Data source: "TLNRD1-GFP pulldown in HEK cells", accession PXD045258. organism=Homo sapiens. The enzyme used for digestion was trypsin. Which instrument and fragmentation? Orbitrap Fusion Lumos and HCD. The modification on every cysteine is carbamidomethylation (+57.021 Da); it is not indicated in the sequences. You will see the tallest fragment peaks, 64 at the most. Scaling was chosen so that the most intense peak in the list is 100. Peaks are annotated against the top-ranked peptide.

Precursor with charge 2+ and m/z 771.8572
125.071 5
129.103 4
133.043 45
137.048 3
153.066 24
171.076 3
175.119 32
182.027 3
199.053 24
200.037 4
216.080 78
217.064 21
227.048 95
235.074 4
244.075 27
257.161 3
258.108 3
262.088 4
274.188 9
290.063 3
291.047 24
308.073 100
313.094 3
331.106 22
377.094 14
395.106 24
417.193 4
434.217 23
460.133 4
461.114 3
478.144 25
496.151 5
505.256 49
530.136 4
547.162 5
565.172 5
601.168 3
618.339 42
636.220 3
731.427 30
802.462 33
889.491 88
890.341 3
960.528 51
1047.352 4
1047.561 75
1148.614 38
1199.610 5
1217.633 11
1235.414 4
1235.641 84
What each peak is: a1 at 133.043; y1 at 175.119; internal M[Oxidation]S-H2O at 217.064; internal M[Oxidation]S at 235.074; b2-CH4SO at 244.075; y2-NH3 at 257.161; y2 at 274.188; b2-H2O at 290.063; b2 at 308.073; b3-CH4SO at 331.106; b3-H2O at 377.094; b3 at 395.106; y3-NH3 at 417.193; y3 at 434.217; b4-H2O at 478.144; b4 at 496.151; y4 at 505.256; b5-H2O at 565.172; y5 at 618.339; y6 at 731.427; y7 at 802.462; y8 at 889.491; y9 at 960.528; y10 at 1047.561; y11 at 1148.614; y12-H2O at 1217.633; y12 at 1235.641
Hits:
1. CM[Oxidation]STSASALLACVR (confidence 99%)
Modified residues: oxidation on M2; Elemental formula: C60H107N19O22S3; Bonds covered: 12 of 13; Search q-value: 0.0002; From protein: Talin rod domain-containing protein 1 (TLNRD1, Q9H1K6); Residues: 220-233; Measured neutral mass: 1541.700 Da